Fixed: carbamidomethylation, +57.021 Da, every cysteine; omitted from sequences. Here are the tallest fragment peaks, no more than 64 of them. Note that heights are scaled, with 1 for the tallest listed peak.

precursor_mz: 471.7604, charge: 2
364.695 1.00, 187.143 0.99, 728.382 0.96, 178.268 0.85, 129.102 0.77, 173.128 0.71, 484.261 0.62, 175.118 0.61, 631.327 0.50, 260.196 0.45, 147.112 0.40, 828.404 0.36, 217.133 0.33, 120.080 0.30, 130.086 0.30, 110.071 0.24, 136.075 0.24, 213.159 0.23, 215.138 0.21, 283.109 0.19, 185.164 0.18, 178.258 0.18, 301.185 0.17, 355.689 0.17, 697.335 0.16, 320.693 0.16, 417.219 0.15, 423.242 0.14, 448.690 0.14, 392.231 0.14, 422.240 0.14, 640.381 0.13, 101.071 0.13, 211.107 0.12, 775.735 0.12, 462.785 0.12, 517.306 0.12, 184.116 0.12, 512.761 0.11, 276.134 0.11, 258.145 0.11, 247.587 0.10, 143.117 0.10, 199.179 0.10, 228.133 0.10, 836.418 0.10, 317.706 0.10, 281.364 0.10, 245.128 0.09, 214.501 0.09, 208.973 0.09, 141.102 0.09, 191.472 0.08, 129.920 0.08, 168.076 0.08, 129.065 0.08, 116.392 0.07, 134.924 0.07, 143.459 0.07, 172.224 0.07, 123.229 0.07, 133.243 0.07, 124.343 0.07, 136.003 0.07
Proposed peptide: TLPFTAHR (95%)
Molecular formula: C43H67N13O11; Mass error: -2.2 ppm; Explained intensity: 37%; Bond coverage: 4 of 7; Precursor neutral mass: 941.506 Da; Residues whose order the peaks leave open: T1-L2, T5-H7
What each peak is: 175.118 y(1) +R | 484.261 y(4) +TAH | 631.327 y(5) +F | 728.382 y(6) +P | 364.695 y(6)++ | 215.138 b(2) +TL | 355.689 y(6)-H2O++ | 187.143 a(2) | 110.071 H immonium | 120.080 F immonium

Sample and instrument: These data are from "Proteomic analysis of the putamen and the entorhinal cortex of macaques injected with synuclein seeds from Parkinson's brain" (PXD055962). Sample conditions: organism: Papio (baboon). Digestion protease: trypsin. Acquired on Orbitrap Fusion Lumos with HCD.